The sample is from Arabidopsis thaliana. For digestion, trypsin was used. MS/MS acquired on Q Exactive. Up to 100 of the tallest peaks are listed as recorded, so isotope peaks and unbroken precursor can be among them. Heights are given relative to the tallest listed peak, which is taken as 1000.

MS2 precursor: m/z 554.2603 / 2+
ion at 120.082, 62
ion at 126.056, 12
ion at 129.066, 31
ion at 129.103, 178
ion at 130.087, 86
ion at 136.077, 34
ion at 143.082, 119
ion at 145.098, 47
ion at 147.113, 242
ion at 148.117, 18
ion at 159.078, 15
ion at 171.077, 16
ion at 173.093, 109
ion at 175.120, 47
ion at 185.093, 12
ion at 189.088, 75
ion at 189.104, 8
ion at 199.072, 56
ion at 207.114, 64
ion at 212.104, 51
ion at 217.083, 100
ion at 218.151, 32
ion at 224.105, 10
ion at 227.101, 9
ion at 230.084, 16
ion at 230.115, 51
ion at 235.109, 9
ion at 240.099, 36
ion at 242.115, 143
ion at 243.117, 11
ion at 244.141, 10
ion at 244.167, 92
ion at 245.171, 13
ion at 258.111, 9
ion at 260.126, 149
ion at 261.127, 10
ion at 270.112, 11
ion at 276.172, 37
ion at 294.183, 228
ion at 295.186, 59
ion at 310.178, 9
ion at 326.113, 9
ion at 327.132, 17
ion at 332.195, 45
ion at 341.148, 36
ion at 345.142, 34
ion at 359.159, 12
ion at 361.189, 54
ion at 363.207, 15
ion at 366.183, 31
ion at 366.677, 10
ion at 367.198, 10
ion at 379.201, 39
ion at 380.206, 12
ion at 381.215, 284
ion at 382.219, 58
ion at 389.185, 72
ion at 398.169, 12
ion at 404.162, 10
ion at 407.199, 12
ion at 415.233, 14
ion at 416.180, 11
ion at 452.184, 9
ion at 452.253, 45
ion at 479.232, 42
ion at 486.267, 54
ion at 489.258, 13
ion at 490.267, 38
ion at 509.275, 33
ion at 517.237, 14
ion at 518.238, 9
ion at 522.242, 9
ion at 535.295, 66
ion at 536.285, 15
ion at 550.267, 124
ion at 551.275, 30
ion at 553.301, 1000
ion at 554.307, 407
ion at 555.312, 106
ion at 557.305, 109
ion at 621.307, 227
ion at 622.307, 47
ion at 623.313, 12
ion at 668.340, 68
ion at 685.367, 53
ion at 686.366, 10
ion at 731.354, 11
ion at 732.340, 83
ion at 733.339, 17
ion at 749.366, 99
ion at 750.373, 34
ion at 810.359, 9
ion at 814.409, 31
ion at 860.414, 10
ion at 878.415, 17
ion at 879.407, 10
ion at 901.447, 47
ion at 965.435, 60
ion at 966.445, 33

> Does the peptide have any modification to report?
Yes, record oxidation on M8.

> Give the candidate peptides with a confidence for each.
AASEQAAM[+15.9949]NAK
Estimated probability: 99%

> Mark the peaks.
147.113 is y1+; 218.151 is y2+; 332.195 is y3+; 479.232 is y4+; 550.267 is y5+; 621.307 is y6+; 749.366 is y7+; 878.415 is y8+; 965.435 is y9+; 143.082 is b2+; 230.115 is b3+; 359.159 is b4+; 129.103 is y1-H2O+; 130.087 is y1-NH3+; 415.233 is y4-CH4SO+; 486.267 is y5-CH4SO+; 557.305 is y6-CH4SO+; 685.367 is y7-CH4SO+; 732.340 is y7-NH3+; 366.677 is y7-NH3++; 814.409 is y8-CH4SO+; 901.447 is y9-CH4SO+; 212.104 is b3-H2O+; 341.148 is b4-H2O+; 327.132 is internal SEQ-H2O; 345.142 is internal SEQ; 404.162 is internal AAM[+15.9949]N; 416.180 is internal ASEQ; 148.117 is y1+ M+1; 551.275 is y5+ M+1; 622.307 is y6+ M+1; 623.313 is y6+ M+2; 686.366 is y7-CH4SO+ M+1; 733.339 is y7-NH3+ M+1; 750.373 is y7+ M+1; 966.445 is y9+ M+1

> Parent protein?
Acyl-CoA-binding domain-containing protein 4 (ACBP4, Q9MA55), residues 635 to 645; the same sequence is also encoded elsewhere (other genes: 2).

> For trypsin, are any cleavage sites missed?
None.

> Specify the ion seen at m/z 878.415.
m/z 878.415 corresponds to y8+, i.e. the last 8 residues (EQAAMNAK), charge 1+.